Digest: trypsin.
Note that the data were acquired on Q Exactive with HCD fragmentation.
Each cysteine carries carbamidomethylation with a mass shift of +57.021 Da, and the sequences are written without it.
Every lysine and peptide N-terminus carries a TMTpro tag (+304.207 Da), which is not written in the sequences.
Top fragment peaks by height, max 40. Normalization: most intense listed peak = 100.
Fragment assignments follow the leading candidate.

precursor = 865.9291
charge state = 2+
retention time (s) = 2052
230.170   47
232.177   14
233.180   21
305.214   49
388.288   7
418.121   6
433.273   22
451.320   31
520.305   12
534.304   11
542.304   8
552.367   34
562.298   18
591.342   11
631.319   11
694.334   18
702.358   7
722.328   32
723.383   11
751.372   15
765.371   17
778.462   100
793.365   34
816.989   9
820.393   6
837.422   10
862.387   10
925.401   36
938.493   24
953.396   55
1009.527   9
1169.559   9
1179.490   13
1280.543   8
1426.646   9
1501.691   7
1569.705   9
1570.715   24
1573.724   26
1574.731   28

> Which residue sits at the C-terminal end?
K, that is, lysine.

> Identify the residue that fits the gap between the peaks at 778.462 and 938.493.
The gap is 160.031, which matches cysteine (C) with carbamidomethylation, residue mass 160.031.

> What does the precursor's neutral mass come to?
Result 1729.844 Da; calc: (m/z − 1.00728) × 2.

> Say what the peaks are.
451.320 is y1, 552.367 is y2, 778.462 is y4, 938.493 is y5, 1009.527 is y6, 1169.559 is y7, 562.298 is b2, 722.328 is b3, 793.365 is b4, 953.396 is b5, 1179.490 is b7, 1280.543 is b8, 534.304 is a2, 694.334 is a3, 765.371 is a4, 925.401 is a5, 305.214 is cleaved tag

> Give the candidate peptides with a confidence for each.
PCCACPETK
Assignment confidence: confident

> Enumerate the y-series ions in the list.
y1, y2, y4, y5, y6 and y7.

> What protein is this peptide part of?
Cytochrome c oxidase copper chaperone (COX17, Q14061), residues 22 to 30.

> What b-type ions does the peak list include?
b2, b3, b4, b5, b7 and b8.

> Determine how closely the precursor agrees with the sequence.
The theoretical value, m/z 865.9296, yields a relative error of -0.6 ppm.